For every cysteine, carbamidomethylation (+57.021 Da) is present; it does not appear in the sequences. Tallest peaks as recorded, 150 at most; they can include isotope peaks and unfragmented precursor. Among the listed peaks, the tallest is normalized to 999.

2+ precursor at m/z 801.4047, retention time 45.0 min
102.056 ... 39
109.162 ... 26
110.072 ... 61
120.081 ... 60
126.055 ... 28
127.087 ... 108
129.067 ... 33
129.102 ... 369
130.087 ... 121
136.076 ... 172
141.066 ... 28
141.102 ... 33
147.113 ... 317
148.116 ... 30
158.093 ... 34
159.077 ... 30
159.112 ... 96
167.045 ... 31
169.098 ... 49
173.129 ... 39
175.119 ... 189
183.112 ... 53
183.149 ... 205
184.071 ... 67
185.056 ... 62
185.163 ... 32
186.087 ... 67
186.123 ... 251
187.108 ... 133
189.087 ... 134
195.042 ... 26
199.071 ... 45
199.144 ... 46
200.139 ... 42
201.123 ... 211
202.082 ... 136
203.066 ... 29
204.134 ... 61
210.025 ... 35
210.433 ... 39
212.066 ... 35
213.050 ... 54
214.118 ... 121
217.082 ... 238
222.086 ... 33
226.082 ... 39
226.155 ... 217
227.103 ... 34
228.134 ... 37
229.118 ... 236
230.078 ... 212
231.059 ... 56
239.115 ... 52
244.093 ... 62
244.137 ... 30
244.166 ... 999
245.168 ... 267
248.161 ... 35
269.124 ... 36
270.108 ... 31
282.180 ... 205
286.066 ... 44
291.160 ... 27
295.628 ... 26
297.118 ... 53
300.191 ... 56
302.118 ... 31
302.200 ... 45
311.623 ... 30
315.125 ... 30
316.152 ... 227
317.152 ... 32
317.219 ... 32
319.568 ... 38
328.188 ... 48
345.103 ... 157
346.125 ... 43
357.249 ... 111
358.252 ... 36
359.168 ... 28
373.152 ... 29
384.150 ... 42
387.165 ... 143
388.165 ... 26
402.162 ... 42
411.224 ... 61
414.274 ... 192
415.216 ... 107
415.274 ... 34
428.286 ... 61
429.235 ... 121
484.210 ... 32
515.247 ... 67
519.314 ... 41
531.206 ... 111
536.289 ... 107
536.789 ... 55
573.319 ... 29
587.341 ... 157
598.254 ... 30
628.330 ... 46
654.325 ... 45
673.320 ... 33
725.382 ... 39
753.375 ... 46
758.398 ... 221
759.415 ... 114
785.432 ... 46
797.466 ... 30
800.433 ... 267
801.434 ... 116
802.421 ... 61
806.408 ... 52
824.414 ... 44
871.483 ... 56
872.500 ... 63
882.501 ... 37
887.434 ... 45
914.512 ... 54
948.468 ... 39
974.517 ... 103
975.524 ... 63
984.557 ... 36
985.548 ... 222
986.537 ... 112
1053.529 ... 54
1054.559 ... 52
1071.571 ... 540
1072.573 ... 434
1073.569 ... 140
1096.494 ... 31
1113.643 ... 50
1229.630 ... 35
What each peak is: 147.11 (y1 +K); 244.17 (y2 +P); 357.25 (y3 +I); 573.32 (y5 +TD); 758.40 (y7 +GQ); 871.48 (y8 +I); 984.56 (y9 +L); 217.08 (b2 +SE); 346.13 (b3 +E); 531.21 (b5 +NA); 129.10 (y1-H2O); 130.09 (y1-NH3); 226.16 (y2-H2O); 1054.56 (y10-NH3); 199.07 (b2-H2O); 189.09 (a2); 402.16 (int ENAS); 102.06 (imm. E); 148.12 (y1 13C); 245.17 (y2 13C); 358.25 (y3 13C)
Candidates:
#1 SEENASLIGQTDIPK, very high
Modifications: none | Formula: C67H112N18O27 | Monoisotopic mass: 1600.7944 Da | Cleavages seen: 10 of 14 | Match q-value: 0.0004 | Protein match: Uncharacterized protein (PTTT1_LOCUS12891, A0A8J9S1Z5) | Residues: 221-235 | Measured neutral mass: 1600.795 Da | Stretches of unproven order: S1-E2, N4-A5, G9-Q10, T11-D12

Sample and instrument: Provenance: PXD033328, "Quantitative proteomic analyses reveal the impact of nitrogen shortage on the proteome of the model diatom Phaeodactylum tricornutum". This sample is of Phaeodactylum tricornutum origin. 20 µg protein stacked in NuPAGE gel, in-gel trypsin digestion, tip-based strong cation exchange into 4 fractions, C18 desalting; nanoLC (Reprosil C18, 140 min gradient) on Q Exactive HF, data-dependent MS/MS. Experimental condition: strain: Pt1 CCMP2561; material: cells; time: 7 days. The proteins underwent trypsin digestion. Note that the data were acquired on Q Exactive HF with HCD fragmentation.